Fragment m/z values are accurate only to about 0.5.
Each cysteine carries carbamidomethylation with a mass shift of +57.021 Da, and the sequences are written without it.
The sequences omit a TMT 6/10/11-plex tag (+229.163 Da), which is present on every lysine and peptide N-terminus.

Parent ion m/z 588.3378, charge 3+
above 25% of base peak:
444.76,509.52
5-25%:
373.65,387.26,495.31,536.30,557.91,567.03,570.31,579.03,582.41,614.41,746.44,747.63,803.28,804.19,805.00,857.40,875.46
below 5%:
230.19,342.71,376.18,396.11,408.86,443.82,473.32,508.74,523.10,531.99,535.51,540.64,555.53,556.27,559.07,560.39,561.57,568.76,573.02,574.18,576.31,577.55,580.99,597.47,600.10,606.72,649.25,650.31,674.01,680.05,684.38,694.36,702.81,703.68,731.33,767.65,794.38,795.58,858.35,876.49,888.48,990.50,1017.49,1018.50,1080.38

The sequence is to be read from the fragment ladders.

At charge 3+, a precursor m/z of 588.3378 gives a neutral mass of 1761.992 Da.

For the y series, read from the C-terminus and start from water plus a proton (19.018):
y1 376.18: +357.16 = K(+229.16)
y2 536.30: +160.12 = C(+57.02)
y3 649.25: +112.95 = L/I
y4 746.44: +97.19 = P
y5 875.46: +129.02 = E
y6 990.50: +115.04 = D
Last y ion to MH+: 772.50 = maybe K(+229.16) + W, after taking off the terminal +229.16; order not shown

Reading the b ions from the N-terminus, with a proton (1.007) as the start:
b? 888.48: +887.47 = residues not identified by this step
b? 1017.49: +129.01 = E

Reading, N- to C-terminus: {772.50}DEPLCK (unresolved stretches are given as masses). L = Leu or Ile.

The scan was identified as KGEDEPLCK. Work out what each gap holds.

The gap of 772.50 is [TMT6plex]-K[TMT6plex]GE, calculated 772.485.
Total: 1761.990 Da calculated, 1761.992 Da from the precursor.

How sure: secure, 99%
Matched peaks: 376.18: y1, 536.30: y2, 649.25: y3, 746.44: y4, 373.65: y4^2+, 875.46: y5, 990.50: y6, 387.26: b3^2+, 888.48: b4, 444.76: b4^2+, 1017.49: b5, 509.52: b5^2+, 557.91: b6^2+, 614.41: b7^2+, 694.36: b8^2+, 582.41: p-H2O^3+, 650.31: y3 isotope, 747.63: y4 isotope, 876.49: y5 isotope, 1018.50: b5 isotope